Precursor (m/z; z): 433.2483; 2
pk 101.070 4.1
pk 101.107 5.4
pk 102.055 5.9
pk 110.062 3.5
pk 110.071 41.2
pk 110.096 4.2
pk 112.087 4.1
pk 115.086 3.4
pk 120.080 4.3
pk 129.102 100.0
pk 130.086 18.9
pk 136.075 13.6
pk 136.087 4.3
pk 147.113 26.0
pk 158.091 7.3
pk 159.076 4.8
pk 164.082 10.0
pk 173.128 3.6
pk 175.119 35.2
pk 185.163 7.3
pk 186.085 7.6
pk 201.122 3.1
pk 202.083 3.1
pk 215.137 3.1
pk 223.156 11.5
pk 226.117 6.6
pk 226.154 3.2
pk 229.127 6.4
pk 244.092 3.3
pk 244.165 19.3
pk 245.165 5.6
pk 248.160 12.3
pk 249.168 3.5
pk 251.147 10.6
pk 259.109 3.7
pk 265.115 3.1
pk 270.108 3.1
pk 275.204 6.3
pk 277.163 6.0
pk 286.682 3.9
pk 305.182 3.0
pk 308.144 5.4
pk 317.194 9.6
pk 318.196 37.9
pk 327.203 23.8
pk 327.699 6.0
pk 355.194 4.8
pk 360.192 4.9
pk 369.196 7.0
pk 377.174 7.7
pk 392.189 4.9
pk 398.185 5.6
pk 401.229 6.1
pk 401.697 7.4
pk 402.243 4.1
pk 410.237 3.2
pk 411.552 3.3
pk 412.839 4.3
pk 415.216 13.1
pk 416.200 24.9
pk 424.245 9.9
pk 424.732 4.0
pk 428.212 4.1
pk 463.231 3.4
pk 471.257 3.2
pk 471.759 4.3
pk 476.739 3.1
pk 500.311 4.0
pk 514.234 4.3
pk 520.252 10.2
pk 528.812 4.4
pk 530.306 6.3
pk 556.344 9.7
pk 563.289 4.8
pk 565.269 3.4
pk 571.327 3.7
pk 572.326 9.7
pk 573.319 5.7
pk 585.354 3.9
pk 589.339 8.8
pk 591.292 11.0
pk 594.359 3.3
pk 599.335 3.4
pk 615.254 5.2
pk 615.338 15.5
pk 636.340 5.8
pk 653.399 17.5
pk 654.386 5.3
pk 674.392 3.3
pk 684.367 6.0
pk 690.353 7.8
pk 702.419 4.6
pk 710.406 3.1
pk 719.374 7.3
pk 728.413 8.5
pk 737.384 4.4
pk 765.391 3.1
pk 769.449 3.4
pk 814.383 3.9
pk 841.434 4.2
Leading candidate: [Delta:H(2)C(2)]-HLDAGAKK
Confidence in the match: 0.80
Measured neutral mass: 864.482 Da
Peak assignments: 101.107 imm(K) | 110.071 imm(H) | 129.102 y1-H2O | 130.086 y1-NH3 | 136.087 a1 | 147.113 y1 | 164.082 b1 | 244.092 internal DAG | 249.168 a2 | 275.204 y2 | 277.163 b2 | 360.192 b7^2 | 392.189 b3 | 424.245 p-H2O^2 | 424.732 p-NH3^2 | 463.231 b4 | 520.252 b5 | 571.327 y6-H2O | 589.339 y6 | 591.292 b6 | 702.419 y7 | 719.374 b7

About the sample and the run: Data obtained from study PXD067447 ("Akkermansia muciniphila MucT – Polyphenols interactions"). This sample is of Akkermansia muciniphila ATCC BAA-835 origin. Recorded for this sample: strain: MucT (ATCC BAA-835); material: cells; medium: basal medium; treatment: vehicle control; time: 21 h. Proteins were digested with trypsin. The fragmentation method was HCD, and the measurements were made on Orbitrap Exploris 480.